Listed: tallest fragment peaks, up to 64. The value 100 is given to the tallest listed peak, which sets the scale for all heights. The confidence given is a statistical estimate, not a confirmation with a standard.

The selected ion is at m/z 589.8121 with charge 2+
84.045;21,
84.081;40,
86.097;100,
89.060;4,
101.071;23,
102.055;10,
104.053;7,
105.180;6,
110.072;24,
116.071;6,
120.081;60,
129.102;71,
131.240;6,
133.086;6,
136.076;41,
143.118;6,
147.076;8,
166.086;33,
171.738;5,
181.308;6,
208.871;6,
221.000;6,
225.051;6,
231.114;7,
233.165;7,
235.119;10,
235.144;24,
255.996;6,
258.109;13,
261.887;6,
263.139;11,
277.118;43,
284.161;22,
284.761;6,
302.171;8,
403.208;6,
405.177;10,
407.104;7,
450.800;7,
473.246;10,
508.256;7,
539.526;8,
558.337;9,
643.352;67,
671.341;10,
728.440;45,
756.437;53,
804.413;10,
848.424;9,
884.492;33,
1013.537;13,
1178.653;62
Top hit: TRTNIGIQEF [secure, 99%]
Mods: none
Chemical formula: C51H83N15O17
Precursor mass error: +0.4 ppm
Matched intensity: 52%
From protein: Rho GTPase-activating protein 29 (ARHGAP29, Q52LW3)
Protein positions: 247-256
Neutral mass: 1177.610 Da
Order not fixed by the main ion series: T1-N4, I5-G6
Fragment ions: 166.09 [y1], 473.25 [b4], 643.35 [b6], 756.44 [b7], 884.49 [b8], 1013.54 [b9], 277.12 [y2-18], 405.18 [y3-18], 728.44 [a7], 258.11 [int QE], 84.05 [imm E-18], 86.10 [imm L/I], 101.07 [imm Q], 102.06 [imm E], 120.08 [imm F]

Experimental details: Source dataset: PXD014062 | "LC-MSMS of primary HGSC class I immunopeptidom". Sample: Homo sapiens. The sample: material: ovarian tumor tissue; clinical group: high-grade serous ovarian carcinoma; extract: MHC class I immunoprecipitated peptides (W6/32). Digestion: none; peptides measured without protease treatment. Data were collected on Q Exactive HF.